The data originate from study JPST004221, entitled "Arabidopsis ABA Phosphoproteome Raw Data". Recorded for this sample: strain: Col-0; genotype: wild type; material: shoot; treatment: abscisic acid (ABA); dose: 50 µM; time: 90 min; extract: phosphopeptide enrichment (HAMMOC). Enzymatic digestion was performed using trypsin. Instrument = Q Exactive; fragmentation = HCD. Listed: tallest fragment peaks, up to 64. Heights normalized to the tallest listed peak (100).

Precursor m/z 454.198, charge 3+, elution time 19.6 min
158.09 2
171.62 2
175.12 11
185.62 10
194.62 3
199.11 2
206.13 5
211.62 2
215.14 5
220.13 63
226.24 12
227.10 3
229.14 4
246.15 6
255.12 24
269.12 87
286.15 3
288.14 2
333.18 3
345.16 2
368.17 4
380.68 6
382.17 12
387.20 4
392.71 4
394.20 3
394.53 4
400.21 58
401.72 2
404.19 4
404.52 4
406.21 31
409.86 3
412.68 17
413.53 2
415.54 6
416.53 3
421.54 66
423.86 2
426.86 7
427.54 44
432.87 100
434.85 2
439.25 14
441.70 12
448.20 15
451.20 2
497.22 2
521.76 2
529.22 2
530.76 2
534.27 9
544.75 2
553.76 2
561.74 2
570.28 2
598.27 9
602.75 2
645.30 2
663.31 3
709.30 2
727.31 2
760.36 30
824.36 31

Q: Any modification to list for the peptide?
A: Yes, as follows: phosphorylation on S4 and oxidation on M8.

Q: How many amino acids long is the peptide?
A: 10 residues long.

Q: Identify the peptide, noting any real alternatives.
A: {"RGRS[Phospho]PEFM[Oxidation]ER": "99%"}

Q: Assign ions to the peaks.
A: 158.09 y1-NH3, 175.12 y1, 185.62 b3²⁺, 199.11 internal PE-CO, 220.13 b4-H3PO4²⁺, 227.10 internal PE, 269.12 b4²⁺, 286.15 y2-H2O, 333.18 b6-H3PO4²⁺, 380.68 y6-CH4SO²⁺, 382.17 b6²⁺, 387.20 y3-CH4SO, 412.68 y6²⁺, 421.54 prec-H3PO4³⁺, 432.87 prec-CH4SO³⁺, 439.25 b4-H3PO4, 448.20 prec-H2O³⁺, 451.20 y3, 529.22 b8²⁺, 534.27 y4-CH4SO, 544.75 b9-H3PO4²⁺, 553.76 y9-H3PO4²⁺, 598.27 y4, 602.75 y9²⁺, 663.31 y5-CH4SO, 709.30 y5-H2O, 727.31 y5, 760.36 y6-CH4SO, 824.36 y6